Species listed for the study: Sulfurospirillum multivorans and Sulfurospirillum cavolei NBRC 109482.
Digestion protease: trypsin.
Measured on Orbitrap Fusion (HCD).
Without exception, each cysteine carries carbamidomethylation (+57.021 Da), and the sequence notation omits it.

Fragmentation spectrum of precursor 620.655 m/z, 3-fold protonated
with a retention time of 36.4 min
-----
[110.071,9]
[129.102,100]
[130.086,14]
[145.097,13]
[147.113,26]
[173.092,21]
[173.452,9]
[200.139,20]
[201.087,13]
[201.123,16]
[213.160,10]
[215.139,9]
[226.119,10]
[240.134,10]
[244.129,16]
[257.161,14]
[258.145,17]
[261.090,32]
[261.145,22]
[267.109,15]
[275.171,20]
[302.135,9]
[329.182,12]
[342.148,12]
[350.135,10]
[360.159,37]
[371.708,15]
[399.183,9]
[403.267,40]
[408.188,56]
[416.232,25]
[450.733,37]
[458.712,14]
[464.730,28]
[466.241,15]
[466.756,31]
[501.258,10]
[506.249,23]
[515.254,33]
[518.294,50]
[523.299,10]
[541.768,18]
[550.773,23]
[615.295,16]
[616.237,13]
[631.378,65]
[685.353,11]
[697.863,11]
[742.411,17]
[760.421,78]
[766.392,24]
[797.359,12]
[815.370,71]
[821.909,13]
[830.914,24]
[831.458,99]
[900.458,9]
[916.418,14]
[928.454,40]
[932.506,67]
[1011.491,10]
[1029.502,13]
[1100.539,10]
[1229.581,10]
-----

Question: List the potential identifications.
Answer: AKEHSFDITAEIDKQK (0.99)

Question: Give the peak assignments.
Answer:
y(1)-H2O 129.102
y(7) 831.458
y(6) 760.421
b(7) 815.370
y(8) 932.506
y(5) 631.378
b(7) 2+ 408.188
y(4) 518.294
b(8) 928.454
y(3) 403.267
b(9) 2+ 515.254
y(8) 2+ 466.756
b(8) 2+ 464.730
y(1) 147.113
y(7) 2+ 416.232
y(13) 2+ 766.392
y(14) 2+ 830.914
b(10) 2+ 550.773
b(9)-H2O 2+ 506.249
internal-TA 173.092
y(2) 275.171
b(2) 200.139
b(10)-H2O 2+ 541.768
y(6)-H2O 742.411
y(2)-NH3 258.145
internal-DK 244.129
b(11) 2+ 615.295
y(6)-H2O 2+ 371.708
b(4) 466.241
internal-EH 267.109
y(1)-NH3 130.086
y(2)-H2O 257.161
internal-TA-CO 145.097
internal-AE 201.087
y(14)-H2O 2+ 821.909
b(9) 1029.502
b(3) 329.182
b(7)-H2O 797.359
y(12) 2+ 697.863
b(11) 1229.581
b(9)-H2O 1011.491
b(10) 1100.539
internal-SFD 350.135
y(9) 2+ 523.299
b(7)-H2O 2+ 399.183
imm H 110.071
internal-TAE 302.135
internal-IT 215.139
a(8) 900.458

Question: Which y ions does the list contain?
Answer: y1, y2, y3, y4, y5, y6, y7, y8, y9, y12, y13 and y14.

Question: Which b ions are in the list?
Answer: b2, b3, b4, b7, b8, b9, b10 and b11.

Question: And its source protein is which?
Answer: Nucleotide-binding protein CFH80_09350 (CFH80_09350, A0A2D3W589, Sulfurospirillum cavolei), residues 2 to 17; the same sequence is also encoded elsewhere (other genes: 1).

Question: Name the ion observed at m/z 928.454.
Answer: The m/z 928.454 peak is b(8), meaning the first 8 residues (AKEHSFDI), charge 1+.